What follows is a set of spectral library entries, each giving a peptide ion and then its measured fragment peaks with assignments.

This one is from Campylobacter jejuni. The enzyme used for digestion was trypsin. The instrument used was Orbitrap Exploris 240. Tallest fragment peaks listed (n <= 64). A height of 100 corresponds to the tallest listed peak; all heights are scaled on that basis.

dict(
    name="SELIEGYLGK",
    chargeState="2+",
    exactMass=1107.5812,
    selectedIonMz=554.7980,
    mzs=[157.775, 159.076, 171.076, 175.119, 185.165, 187.071, 189.087, 199.180, 203.085, 204.135, 207.113, 213.160, 215.138, 217.082, 224.160, 227.814, 234.117, 243.134, 250.247, 307.985, 316.115, 317.221, 330.166, 350.135, 390.199, 430.278, 483.767, 493.193, 537.266, 537.307, 549.566, 588.388, 604.338, 648.336, 666.345, 667.335, 668.861, 723.348, 725.400, 774.940, 779.433, 780.425, 794.386, 892.512, 907.190],
    intensities=[16, 70, 23, 26, 61, 39, 47, 27, 100, 30, 17, 24, 18, 91, 16, 94, 14, 27, 16, 13, 16, 20, 27, 23, 17, 16, 18, 15, 38, 22, 17, 15, 18, 22, 52, 18, 28, 24, 93, 16, 40, 16, 25, 34, 14],
    assignment=["", "", "", "", "", "", "a2", "", "", "y2", "", "", "", "b2", "", "", "", "", "", "", "", "y3", "b3", "int. EGY", "", "", "", "", "", "y5", "", "", "", "y6-H2O", "y6", "", "", "", "", "", "y7", "", "", "y8", ""]
)
Confidence: confident, 99%